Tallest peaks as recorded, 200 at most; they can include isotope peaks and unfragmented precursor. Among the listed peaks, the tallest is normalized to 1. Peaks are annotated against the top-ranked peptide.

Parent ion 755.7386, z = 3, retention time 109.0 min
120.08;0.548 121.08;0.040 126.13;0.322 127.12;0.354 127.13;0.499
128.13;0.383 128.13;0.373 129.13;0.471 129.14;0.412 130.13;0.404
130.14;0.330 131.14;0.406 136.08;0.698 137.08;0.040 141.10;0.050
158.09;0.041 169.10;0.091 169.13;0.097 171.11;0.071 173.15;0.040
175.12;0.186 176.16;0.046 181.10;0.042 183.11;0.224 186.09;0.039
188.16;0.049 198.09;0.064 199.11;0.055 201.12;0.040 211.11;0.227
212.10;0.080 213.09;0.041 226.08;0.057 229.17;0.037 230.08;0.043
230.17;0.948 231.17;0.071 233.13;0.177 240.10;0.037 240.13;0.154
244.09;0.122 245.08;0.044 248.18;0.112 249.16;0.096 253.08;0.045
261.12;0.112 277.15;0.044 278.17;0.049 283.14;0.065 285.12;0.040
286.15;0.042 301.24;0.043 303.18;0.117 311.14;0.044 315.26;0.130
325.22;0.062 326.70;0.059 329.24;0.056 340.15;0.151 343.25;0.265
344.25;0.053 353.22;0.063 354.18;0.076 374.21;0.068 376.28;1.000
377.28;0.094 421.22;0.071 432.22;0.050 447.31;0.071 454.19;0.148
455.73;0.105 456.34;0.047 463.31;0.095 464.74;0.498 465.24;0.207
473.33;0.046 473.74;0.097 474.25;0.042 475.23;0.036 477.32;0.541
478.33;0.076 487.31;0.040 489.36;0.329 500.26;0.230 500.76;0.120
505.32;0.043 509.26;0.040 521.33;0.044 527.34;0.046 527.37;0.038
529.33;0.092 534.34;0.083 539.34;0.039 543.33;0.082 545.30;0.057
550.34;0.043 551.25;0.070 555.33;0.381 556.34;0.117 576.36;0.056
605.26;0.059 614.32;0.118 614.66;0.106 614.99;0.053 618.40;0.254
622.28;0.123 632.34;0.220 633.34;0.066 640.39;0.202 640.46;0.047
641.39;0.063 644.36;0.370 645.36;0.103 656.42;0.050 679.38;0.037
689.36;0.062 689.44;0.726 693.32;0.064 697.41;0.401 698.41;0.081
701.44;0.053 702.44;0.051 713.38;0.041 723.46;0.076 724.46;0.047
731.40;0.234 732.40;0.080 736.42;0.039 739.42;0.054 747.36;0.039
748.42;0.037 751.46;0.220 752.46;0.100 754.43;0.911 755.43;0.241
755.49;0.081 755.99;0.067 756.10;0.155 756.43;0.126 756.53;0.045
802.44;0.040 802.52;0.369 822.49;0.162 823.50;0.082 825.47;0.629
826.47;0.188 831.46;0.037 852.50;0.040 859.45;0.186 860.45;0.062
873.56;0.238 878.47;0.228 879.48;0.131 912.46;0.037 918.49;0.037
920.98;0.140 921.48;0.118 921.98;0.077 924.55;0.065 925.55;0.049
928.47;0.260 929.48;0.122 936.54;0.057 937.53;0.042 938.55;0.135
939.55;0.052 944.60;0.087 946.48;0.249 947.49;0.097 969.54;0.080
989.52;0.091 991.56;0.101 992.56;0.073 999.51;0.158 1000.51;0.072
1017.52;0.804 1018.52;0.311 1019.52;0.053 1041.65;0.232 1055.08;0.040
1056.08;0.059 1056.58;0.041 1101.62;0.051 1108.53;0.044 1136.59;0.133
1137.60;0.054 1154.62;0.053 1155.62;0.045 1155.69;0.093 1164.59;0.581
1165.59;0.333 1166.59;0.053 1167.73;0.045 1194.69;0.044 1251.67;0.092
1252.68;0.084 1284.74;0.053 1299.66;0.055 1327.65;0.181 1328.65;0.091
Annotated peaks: y1 +K(+229.16) (376.28), y2 +T (477.32), y3 +Y (640.39), y4 +G (697.41), y6 +AG (825.47), y7 +I (938.55), y8 +Y (1101.62), b1 +(+229.16)-L (343.25), b2 +W (529.33), b3 +D (644.36), b4 +S (731.40), b5 +Q (859.45), b6 +S (946.48), b7 +A (1017.52), b8 +F (1164.59), b9 +Y (1327.65), y5-H2O (736.42), b4-H2O (713.38), b6-H2O (928.47), b7-H2O (999.51), a1 (315.26), a5 (831.46), a6 (918.49), a7 (989.52), a8 (1136.59), a9 (1299.66), internal AGG (186.09), internal YI-CO (249.16), internal YI (277.15), internal FY-CO (283.14), internal FY (311.14), imm. F (120.08), imm. Y (136.08), whole tag (230.17), reporter ion (126.13), reporter ion (127.12), reporter ion (127.13), reporter ion (128.13), reporter ion (128.13), reporter ion (129.13), reporter ion (129.14), reporter ion (130.13), reporter ion (130.14), reporter ion (131.14), imm. F M+1 (121.08), imm. Y M+1 (137.08), whole tag M+1 (231.17), y1 M+1 (377.28), y2 M+1 (478.33), y3 M+1 (641.39), b3 M+1 (645.36), y4 M+1 (698.41), b4 M+1 (732.40), y6 M+1 (826.47), b5 M+1 (860.45), b6-H2O M+1 (929.48), y7 M+1 (939.55), b6 M+1 (947.49), b7-H2O M+1 (1000.51), b7 M+1 (1018.52), b7 M+2 (1019.52), a8 M+1 (1137.60), b8 M+1 (1165.59), b8 M+2 (1166.59), b9 M+1 (1328.65)
Hits:
1. (+229.16)-LWDSQSAFYIAGGYTK(+229.16) [firm, 99%]
Mods: a TMT 6/10/11-plex tag on the N-terminus and a TMT 6/10/11-plex tag on K16
Formula: C101[13C]8H159N21[15N]2O29
Error: +2.5 ppm
Explained intensity: 52%
Backbone bonds with an ion: 14 of 15
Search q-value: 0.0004
Order not fixed by the main ion series: A11-G12

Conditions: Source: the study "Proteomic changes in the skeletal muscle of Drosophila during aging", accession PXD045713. Source organism: Drosophila melanogaster. Digested with trypsin. Which instrument and fragmentation? Orbitrap Fusion and HCD.